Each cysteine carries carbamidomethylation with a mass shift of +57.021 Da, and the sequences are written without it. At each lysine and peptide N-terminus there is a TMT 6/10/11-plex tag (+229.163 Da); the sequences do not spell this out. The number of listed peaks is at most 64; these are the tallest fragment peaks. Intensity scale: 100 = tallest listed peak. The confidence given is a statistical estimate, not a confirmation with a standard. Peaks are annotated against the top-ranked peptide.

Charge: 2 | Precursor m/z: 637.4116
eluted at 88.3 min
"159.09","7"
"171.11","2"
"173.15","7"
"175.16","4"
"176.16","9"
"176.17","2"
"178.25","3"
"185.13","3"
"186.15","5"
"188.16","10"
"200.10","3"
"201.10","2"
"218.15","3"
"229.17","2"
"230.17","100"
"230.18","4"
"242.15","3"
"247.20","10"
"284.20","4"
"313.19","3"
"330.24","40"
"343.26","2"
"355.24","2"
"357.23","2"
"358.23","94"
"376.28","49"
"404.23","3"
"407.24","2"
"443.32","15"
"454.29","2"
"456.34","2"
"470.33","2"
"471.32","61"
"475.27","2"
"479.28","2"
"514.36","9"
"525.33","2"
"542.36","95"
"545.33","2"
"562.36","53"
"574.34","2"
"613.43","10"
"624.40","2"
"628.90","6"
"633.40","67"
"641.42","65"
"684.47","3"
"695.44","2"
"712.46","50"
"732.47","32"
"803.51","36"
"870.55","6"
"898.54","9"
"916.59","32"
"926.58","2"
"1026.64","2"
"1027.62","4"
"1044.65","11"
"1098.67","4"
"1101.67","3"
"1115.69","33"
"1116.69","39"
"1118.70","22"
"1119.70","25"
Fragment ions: 376.28 = y(1) +K | 562.36 = y(2) +W | 633.40 = y(3) +A | 732.47 = y(4) +V | 803.51 = y(5) +A | 916.59 = y(6) +L | 358.23 = b(1) +Q | 471.32 = b(2) +L | 542.36 = b(3) +A | 641.42 = b(4) +V | 712.46 = b(5) +A | 898.54 = b(6) +W | 545.33 = y(2)-NH3 | 454.29 = b(2)-NH3 | 525.33 = b(3)-NH3 | 624.40 = b(4)-NH3 | 695.44 = b(5)-NH3 | 330.24 = a(1) | 443.32 = a(2) | 514.36 = a(3) | 613.43 = a(4) | 684.47 = a(5) | 870.55 = a(6) | 628.90 = precursor-NH3 2+ | 171.11 = int. AV | 185.13 = int. LA | 242.15 = int. AVA | 284.20 = int. LAV | 355.24 = int. LAVA | 159.09 = imm(W) | 230.17 = cleaved tag
Top candidate: QLAVAWK
ID confidence: 99%
Modifications: only the fixed ones | Chemical formula: C55[13C]8H102N12[15N]2O13 | Calculated monoisotopic mass: 1272.7960 Da | Error: +9.9 ppm | Bonds covered: 6 of 6 | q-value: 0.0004 | Source protein: Phage shock protein A, PspA (Dhaf_3317, B8G2I5) | Observed mass: 1272.809 Da | Order not shown by the fragments: none

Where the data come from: The sample originates from Desulfitobacterium hafniense DCB-2. Sample conditions: strain: DCB-2; material: cells; extract: OFF-Gel peptide fraction; fraction: 12. Digest: trypsin. Instrument = Orbitrap Fusion Lumos; fragmentation = HCD.